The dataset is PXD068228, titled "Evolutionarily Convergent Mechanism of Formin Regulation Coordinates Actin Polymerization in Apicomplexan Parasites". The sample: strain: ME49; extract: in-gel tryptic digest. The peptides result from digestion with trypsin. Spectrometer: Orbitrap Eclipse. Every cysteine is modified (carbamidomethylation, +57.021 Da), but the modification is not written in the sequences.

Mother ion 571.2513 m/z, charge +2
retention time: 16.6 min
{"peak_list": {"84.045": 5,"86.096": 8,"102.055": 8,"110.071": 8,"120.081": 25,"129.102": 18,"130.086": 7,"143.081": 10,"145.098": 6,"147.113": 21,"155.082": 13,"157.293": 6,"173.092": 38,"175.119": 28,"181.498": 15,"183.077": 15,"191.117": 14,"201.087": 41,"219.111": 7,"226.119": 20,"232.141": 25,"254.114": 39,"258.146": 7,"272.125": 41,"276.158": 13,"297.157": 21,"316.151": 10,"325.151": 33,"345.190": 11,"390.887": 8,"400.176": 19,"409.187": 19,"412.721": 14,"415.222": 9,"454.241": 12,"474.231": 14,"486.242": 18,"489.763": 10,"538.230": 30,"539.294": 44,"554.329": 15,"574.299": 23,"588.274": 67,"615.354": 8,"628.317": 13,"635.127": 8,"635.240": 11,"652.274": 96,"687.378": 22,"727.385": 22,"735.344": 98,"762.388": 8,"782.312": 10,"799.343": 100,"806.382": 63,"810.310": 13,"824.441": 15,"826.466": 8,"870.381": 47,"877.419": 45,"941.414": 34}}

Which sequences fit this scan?
EAAAFNESM[Oxidation]R
Probability correct: 99%

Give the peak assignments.
84.045 -> imm. E-H2O | 102.055 -> a1 | 120.081 -> imm. F | 143.081 -> internal AA | 173.092 -> a2 | 175.119 -> y1 | 183.077 -> b2-H2O | 191.117 -> internal AF-CO | 201.087 -> b2 | 219.111 -> internal AF | 254.114 -> b3-H2O | 272.125 -> b3 | 325.151 -> b4-H2O | 345.190 -> y3-CH4SO | 400.176 -> y6²⁺ | 409.187 -> y3 | 474.231 -> y4-CH4SO | 538.230 -> y4 | 588.274 -> y5-CH4SO | 635.240 -> y5-NH3 | 652.274 -> y5 | 735.344 -> y6-CH4SO | 782.312 -> y6-NH3 | 799.343 -> y6 | 806.382 -> y7-CH4SO | 870.381 -> y7 | 877.419 -> y8-CH4SO | 941.414 -> y8

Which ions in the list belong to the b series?
b2 and b3.

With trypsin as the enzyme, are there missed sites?
No site was missed.